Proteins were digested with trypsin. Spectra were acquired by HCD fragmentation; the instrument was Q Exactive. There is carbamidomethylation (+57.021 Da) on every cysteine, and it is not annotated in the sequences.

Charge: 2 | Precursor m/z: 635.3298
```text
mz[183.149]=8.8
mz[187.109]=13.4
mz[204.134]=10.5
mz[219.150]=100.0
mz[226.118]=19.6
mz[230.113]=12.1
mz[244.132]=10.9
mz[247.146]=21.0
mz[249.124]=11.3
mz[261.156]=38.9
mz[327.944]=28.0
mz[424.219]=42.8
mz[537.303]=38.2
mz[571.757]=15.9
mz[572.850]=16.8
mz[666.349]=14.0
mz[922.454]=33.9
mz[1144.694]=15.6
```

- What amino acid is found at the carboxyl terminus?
  K = lysine.

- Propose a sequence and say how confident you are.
  VFTGQAELYNK (very strong)

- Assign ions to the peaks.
  219.150 a2, 244.132 y2-NH3, 247.146 b2, 249.124 int. FT, 261.156 y2, 424.219 y3, 537.303 y4, 666.349 y5, 922.454 y8